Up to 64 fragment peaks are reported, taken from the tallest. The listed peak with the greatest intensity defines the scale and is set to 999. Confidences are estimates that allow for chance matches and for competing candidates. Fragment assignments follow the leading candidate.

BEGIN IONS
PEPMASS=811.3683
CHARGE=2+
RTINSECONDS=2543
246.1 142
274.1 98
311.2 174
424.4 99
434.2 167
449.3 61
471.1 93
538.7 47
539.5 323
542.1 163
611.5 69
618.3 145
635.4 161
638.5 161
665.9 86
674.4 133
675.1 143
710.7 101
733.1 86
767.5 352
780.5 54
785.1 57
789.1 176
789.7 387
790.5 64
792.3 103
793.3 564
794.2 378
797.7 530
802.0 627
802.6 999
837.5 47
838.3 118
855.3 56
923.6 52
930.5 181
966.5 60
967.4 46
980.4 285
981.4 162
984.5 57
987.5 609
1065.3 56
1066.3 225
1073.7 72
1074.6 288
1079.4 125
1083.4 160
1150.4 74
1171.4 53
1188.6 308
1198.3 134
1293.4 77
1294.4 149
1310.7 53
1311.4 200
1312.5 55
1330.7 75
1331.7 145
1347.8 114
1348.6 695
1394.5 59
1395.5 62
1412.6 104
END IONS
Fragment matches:
| m/z | ion |
|---|---|
| 246.1 | a2 |
| 274.1 | b2 |
| 311.2 | y3 |
| 424.4 | y4 |
| 434.2 | b3 |
| 539.5 | y5 |
| 618.3 | b5-17 |
| 635.4 | b5 |
| 638.5 | y6 |
| 665.9 | y12-18^2 |
| 674.4 | b6-18 |
| 675.1 | b6-17 or y12^2 |
| 767.5 | y7 |
| 802.6 | precursor-18^2 |
| 837.5 | b7-18 |
| 838.3 | b7-17 |
| 855.3 | b7 |
| 930.5 | y8 |
| 966.5 | b8-18 |
| 984.5 | b8 |
| 987.5 | y9 |
| 1065.3 | b9-18 |
| 1066.3 | b9-17 |
| 1074.6 | y10 |
| 1083.4 | b9 |
| 1171.4 | y11-17 |
| 1188.6 | y11 |
| 1198.3 | b10 |
| 1293.4 | b11-18 |
| 1311.4 | b11 |
| 1312.5 | b11 iso1 |
| 1330.7 | y12-18 |
| 1331.7 | y12-17 |
| 1348.6 | y12 |
| 1394.5 | b12-18 |
| 1395.5 | b12-17 |
| 1412.6 | b12 |
Proposed sequence: C(+57.02)IC(+57.02)NSGYEVDITGK(+6.02), 0.99
Modified residues: carbamidomethylation on C1, carbamidomethylation on C3 and a heavy SILAC label on K14; Elemental formula: C60[13C]6H106N18O25S2; Share of listed intensity explained: 60%; From protein: Fibrillin-1 (Fbn1, Q61554); Location: 750-763; Taxon: Mus musculus; Order taken from the database: C1-I2, G13-K14

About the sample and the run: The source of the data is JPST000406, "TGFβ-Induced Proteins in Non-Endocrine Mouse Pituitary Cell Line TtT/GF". organism=Mus musculus. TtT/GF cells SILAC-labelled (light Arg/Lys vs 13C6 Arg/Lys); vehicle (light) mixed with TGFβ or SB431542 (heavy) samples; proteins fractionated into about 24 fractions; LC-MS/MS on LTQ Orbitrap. Recorded for this sample: strain: TtT/GF; material: cultured cells; silac mix: vehicle (light) and SB431542 TGFβ receptor I inhibitor (heavy); fraction: fraction 3. Peptides were generated by digestion with trypsin. The data come from LTQ Orbitrap. Fragment tolerance: 0.5 m/z.